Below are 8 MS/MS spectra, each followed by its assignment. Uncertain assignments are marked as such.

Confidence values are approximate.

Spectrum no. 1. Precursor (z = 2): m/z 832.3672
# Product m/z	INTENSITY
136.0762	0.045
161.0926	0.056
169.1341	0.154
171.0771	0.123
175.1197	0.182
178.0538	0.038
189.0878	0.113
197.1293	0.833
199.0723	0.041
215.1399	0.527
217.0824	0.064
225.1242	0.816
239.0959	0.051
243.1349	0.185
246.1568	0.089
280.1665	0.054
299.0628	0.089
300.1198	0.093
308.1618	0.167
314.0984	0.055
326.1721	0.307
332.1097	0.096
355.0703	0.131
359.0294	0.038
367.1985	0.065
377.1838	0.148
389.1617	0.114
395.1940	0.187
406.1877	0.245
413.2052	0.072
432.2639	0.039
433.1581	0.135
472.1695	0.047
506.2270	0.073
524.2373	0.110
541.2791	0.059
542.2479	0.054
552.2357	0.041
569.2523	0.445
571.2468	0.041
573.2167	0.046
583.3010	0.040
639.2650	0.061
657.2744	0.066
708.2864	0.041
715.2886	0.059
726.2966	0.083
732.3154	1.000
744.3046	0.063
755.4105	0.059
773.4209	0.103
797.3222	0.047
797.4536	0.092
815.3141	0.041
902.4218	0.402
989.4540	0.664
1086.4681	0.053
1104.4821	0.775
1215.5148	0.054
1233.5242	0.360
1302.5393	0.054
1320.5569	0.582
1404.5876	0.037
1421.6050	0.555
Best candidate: (+42.01)-SLTSEDSAVYYC(+57.02)AR
Confidence: strong
Mods: acetylation on the N-terminus and carbamidomethylation on C12; Chemical formula: C70H106N18O27S; Bonds covered: 11 of 13; Measured neutral mass: 1662.720 Da
Ions assigned: [(732.3154, "y5"), (225.1242, "b2-H2O"), (1104.4821, "y9"), (989.4540, "y8"), (1320.5569, "y11"), (1421.6050, "y12"), (215.1399, "a2"), (569.2523, "y4"), (902.4218, "y7"), (1233.5242, "y10"), (326.1721, "b3-H2O"), (406.1877, "y3"), (243.1349, "b2"), (175.1197, "y1"), (433.1581, "int(TSED)"), (171.0771, "int(TS-H2O)"), (389.1617, "y3-NH3"), (189.0878, "int(TS)"), (332.1097, "int(SED)"), (246.1568, "y2"), (413.2052, "b4-H2O"), (657.2744, "b6-H2O"), (217.0824, "int(SE)"), (744.3046, "b7-H2O"), (715.2886, "y5-NH3"), (161.0926, "int(TS-CO)"), (314.0984, "int(SED-H2O)"), (1302.5393, "y11-H2O"), (1215.5148, "y10-H2O"), (542.2479, "b5-H2O"), (1086.4681, "y9-H2O"), (136.0762, "imm. Y"), (199.0723, "int(SE-H2O)"), (1404.5876, "y12-NH3")]

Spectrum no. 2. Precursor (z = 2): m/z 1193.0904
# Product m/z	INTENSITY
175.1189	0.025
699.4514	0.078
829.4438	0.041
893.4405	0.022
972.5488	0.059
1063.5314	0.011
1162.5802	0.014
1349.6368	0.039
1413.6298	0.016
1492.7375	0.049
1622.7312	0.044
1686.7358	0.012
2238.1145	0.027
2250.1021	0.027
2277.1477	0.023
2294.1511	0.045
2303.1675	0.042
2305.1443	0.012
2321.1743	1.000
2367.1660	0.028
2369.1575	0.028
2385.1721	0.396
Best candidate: M(+15.99)LPTIIADNAGYDSADLVAQLR, carrying a sodium ion in place of a proton (+21.982 Da) at an undetermined site
Confidence: weak
Measured neutral mass: 2384.166 Da
Ions assigned: [(2385.1721, "precursor"), (699.4514, "y6"), (972.5488, "y9"), (1492.7375, "y14"), (1622.7312, "b16-CH4SO"), (829.4438, "b8-CH4SO"), (1349.6368, "b13-CH4SO"), (175.1189, "y1"), (893.4405, "b8"), (1413.6298, "b13"), (1686.7358, "b16")]

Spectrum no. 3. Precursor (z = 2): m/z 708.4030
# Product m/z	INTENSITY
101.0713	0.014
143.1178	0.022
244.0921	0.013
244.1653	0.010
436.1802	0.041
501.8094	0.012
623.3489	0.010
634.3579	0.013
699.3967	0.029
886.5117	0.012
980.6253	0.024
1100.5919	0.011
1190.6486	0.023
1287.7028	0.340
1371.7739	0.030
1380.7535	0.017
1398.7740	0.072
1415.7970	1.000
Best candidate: GLQDVLRPTLGPK plus a sodium ion in place of a proton (+21.982 Da), site not determined
Confidence: weak
Measured neutral mass: 1414.791 Da
Ions assigned: [(1415.7970, "precursor"), (436.1802, "b4"), (699.3967, "precursor-H2O++"), (980.6253, "y9"), (143.1178, "a2"), (101.0713, "imm. Q"), (1100.5919, "y10-NH3"), (244.1653, "y2"), (623.3489, "y11++")]

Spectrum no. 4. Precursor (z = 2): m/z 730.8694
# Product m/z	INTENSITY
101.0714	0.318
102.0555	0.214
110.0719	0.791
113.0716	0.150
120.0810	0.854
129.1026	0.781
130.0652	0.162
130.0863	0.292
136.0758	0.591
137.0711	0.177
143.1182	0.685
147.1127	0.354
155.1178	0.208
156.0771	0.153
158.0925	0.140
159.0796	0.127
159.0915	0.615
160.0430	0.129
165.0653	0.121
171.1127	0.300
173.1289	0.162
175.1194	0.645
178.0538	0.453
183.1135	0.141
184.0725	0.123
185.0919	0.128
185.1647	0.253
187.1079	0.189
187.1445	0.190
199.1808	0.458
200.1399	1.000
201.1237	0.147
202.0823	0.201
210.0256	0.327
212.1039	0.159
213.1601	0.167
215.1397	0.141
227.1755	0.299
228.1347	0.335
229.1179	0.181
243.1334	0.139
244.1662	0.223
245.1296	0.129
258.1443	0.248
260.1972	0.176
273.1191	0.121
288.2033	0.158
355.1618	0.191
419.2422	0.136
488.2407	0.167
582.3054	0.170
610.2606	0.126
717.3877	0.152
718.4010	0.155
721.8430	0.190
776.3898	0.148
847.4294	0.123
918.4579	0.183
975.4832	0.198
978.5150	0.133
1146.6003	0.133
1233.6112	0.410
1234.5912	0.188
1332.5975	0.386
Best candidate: GISDLAQH(+57.02)YLMR
Confidence: moderate
Measured neutral mass: 1459.724 Da
Ions assigned: [(110.0719, "imm. H"), (143.1182, "a2"), (175.1194, "y1"), (136.0758, "imm. Y"), (101.0714, "imm. Q"), (171.1127, "b2"), (258.1443, "b3"), (975.4832, "y7"), (355.1618, "b4-H2O"), (582.3054, "y4"), (488.2407, "y7++"), (776.3898, "y5"), (158.0925, "y1-NH3"), (419.2422, "y3")]

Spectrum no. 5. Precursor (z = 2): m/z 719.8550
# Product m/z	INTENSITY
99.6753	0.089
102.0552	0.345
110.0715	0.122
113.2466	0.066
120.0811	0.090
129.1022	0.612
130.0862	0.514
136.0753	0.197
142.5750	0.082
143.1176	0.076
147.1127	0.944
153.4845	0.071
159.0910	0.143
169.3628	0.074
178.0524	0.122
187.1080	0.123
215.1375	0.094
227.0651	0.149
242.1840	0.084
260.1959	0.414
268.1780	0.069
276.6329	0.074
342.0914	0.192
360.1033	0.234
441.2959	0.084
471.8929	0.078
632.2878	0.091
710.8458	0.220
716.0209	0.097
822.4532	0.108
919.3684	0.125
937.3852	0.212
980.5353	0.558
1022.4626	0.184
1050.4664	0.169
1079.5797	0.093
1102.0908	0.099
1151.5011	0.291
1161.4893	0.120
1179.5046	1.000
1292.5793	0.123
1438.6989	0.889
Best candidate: no peptide assigned
Measured neutral mass: 1437.695 Da

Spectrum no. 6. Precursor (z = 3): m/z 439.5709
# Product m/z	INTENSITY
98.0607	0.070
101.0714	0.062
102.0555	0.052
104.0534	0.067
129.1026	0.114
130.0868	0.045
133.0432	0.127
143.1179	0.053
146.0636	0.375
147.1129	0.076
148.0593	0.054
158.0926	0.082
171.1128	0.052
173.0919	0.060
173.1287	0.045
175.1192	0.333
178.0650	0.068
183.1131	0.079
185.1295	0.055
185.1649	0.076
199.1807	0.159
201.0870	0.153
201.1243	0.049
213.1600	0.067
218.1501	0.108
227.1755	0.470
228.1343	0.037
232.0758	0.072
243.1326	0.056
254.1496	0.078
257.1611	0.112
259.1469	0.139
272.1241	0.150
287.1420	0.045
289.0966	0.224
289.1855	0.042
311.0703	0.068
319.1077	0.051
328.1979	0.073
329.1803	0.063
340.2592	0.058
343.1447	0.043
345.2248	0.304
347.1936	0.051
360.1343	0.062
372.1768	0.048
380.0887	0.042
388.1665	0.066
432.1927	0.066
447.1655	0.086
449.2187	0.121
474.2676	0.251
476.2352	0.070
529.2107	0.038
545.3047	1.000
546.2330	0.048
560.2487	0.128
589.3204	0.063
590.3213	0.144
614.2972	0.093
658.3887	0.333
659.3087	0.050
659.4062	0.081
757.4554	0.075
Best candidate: ISAC(+57.02)QVIAEAVR
Confidence: very strong
Mods: carbamidomethylation on C4; Chemical formula: C55H97N17O18S; Bonds covered: 8 of 11; From protein: T-complex protein 1 subunit eta (Cct7, P80313); Measured neutral mass: 1315.691 Da
Ions assigned: [(545.3047, "y5"), (658.3887, "y6"), (175.1192, "y1"), (345.2248, "y3"), (474.2676, "y4"), (289.0966, "int(C(+57.02)Q)"), (201.0870, "int(AE)"), (272.1241, "int(AEA)"), (560.2487, "b5"), (133.0432, "imm. C(cam)"), (257.1611, "y2-NH3"), (447.1655, "int(SAC(+57.02)Q)"), (158.0926, "y1-NH3"), (183.1131, "b2-H2O"), (254.1496, "b3-H2O"), (185.1649, "int(VI-CO)"), (757.4554, "y7"), (328.1979, "y3-NH3"), (232.0758, "int(AC(+57.02))"), (213.1600, "int(VI)"), (388.1665, "int(C(+57.02)QV)"), (432.1927, "b4"), (360.1343, "int(AC(+57.02)Q)"), (101.0714, "imm. Q"), (173.0919, "int(AE-CO)"), (185.1295, "int(IA)"), (143.1179, "int(AV-CO)"), (102.0555, "imm. E"), (171.1128, "int(AV)"), (319.1077, "int(SAC(+57.02))"), (201.1243, "b2"), (173.1287, "a2"), (228.1343, "int(QV)")]

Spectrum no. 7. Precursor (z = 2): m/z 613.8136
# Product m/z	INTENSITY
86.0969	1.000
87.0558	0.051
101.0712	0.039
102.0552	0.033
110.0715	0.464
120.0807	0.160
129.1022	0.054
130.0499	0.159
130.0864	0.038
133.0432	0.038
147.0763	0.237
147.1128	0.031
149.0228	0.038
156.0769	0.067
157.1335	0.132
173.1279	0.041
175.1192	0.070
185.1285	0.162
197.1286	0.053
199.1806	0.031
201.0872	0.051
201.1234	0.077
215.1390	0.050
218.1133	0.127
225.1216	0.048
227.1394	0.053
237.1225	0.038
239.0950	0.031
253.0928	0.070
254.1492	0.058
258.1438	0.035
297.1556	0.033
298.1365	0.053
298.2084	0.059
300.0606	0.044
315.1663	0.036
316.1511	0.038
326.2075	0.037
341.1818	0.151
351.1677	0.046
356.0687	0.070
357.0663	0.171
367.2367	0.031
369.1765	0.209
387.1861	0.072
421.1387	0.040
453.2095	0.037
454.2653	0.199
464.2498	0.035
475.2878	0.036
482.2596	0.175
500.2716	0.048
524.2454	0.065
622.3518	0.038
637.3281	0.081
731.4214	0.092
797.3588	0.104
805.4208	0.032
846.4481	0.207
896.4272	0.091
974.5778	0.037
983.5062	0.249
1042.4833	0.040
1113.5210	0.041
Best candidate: SLHDALC(+57.02)VLAQ
Confidence: very strong
Mods: carbamidomethylation on C7; Chemical formula: C52H87N15O17S; Bonds covered: 8 of 10; From protein: T-complex protein 1 subunit beta (Cct2, P80314); Measured neutral mass: 1225.613 Da
Ions assigned: [(86.0969, "imm. L/I"), (110.0715, "imm. H"), (147.0763, "y1"), (185.1285, "int(AL)"), (130.0499, "y1-NH3"), (157.1335, "int(AL-CO)"), (218.1133, "y2"), (797.3588, "b7"), (896.4272, "b8"), (637.3281, "b6"), (201.1234, "b2"), (253.0928, "int(HD)"), (524.2454, "b5"), (201.0872, "y2-NH3"), (173.1279, "a2"), (101.0712, "imm. Q"), (133.0432, "imm. C(cam)"), (453.2095, "b4")]

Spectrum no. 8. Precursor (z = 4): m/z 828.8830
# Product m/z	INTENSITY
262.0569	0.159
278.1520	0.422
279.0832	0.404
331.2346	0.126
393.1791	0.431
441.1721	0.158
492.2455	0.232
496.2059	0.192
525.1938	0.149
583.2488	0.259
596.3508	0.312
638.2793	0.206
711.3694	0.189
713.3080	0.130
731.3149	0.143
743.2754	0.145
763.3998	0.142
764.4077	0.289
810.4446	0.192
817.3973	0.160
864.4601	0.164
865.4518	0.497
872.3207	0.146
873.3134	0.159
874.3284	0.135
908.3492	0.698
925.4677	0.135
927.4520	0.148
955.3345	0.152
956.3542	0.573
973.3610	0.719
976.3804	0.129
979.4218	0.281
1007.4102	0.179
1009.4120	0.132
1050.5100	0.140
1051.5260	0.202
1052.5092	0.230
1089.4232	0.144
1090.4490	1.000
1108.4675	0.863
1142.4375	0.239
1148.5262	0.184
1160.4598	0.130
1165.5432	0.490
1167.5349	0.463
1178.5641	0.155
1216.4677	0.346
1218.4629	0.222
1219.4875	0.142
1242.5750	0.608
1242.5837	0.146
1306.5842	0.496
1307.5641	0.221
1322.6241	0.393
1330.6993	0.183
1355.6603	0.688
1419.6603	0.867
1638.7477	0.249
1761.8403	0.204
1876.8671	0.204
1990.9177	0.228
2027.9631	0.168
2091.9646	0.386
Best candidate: MM(+15.99)VDKDGDVTITNDGATILSM(+31.99)MDVDHQIAK
Confidence: moderate
Alternatives: M(+15.99)MVDKDGDVTITNDGATILSMM(+31.99)DVDHQIAK - very weak; M(+15.99)MVDKDGDVTITNDGATILSM(+31.99)MDVDHQIAK - very weak
Positional isomers that this scan does not fully resolve.
From protein: T-complex protein 1 subunit epsilon (Cct5, P80316); Measured neutral mass: 3311.503 Da
Ions assigned, taking the likeliest candidate: [(1090.4490, "b10-H2O"), (1419.6603, "y12"), (1108.4675, "b10"), (908.3492, "b8"), (1306.5842, "y11"), (279.0832, "b2"), (2091.9646, "y19"), (596.3508, "y5"), (979.4218, "a9"), (1990.9177, "y18"), (1761.8403, "y16"), (1876.8671, "y17"), (810.4446, "y7"), (711.3694, "y6"), (1007.4102, "b9"), (817.3973, "y14++"), (925.4677, "y8"), (331.2346, "y3")]

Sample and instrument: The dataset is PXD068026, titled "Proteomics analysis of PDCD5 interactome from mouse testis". Sample origin: Mus musculus. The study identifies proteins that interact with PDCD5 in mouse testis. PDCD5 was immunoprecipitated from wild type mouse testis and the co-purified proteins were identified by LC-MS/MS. The sample was digested using trypsin. These spectra were measured on Q Exactive Plus. Processing: isotope clusters collapsed and converted to charge 1; other peaks left as measured.